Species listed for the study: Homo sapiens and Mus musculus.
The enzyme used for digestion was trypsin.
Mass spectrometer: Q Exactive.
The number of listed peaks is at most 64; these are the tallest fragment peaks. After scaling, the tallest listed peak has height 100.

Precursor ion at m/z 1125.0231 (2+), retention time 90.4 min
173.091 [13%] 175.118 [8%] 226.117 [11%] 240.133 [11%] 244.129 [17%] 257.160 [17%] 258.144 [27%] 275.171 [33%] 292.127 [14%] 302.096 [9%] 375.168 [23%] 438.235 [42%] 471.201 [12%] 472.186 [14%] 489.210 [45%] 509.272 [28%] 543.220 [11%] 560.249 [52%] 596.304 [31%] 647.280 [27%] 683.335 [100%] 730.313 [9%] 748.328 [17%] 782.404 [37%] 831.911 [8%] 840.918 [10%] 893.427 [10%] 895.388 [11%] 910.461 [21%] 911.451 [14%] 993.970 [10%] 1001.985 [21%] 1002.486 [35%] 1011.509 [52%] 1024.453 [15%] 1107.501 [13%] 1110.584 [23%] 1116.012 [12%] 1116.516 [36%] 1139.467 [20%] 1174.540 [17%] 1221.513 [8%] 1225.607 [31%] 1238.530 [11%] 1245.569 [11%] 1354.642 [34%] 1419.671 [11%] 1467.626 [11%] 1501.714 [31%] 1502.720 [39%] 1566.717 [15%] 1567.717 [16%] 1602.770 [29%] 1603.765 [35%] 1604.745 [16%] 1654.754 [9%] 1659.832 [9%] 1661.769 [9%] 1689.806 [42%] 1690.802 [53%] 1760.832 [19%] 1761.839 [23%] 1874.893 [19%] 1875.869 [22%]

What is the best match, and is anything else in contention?
- MDKNASTFEDVTQVSSAYQK [0.99]

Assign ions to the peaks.
DK internal: 244.129
y2-H2O: 257.160
y2-NH3: 258.144
y2: 275.171
YQ internal: 292.127
b3: 375.168
y3: 438.235
b4-H2O: 471.201
b4-NH3: 472.186
b4: 489.210
y4: 509.272
b5-NH3: 543.220
b5: 560.249
y5: 596.304
b6: 647.280
y6: 683.335
b7-H2O: 730.313
b7: 748.328
y7: 782.404
y8-NH3: 893.427
b8: 895.388
y8: 910.461
y18++: 1001.985
y18++ iso1: 1002.486
y9: 1011.509
y10: 1110.584
parent-H2O++: 1116.012
parent-NH3++: 1116.516
b10: 1139.467
b11-NH3: 1221.513
y11: 1225.607
b11: 1238.530
y12: 1354.642
b13: 1467.626
y13: 1501.714
y13 iso1: 1502.720
b14: 1566.717
b14 iso1: 1567.717
y14: 1602.770
y14 iso1: 1603.765
y15: 1689.806
y15 iso1: 1690.802
y16: 1760.832
y16 iso1: 1761.839
y17: 1874.893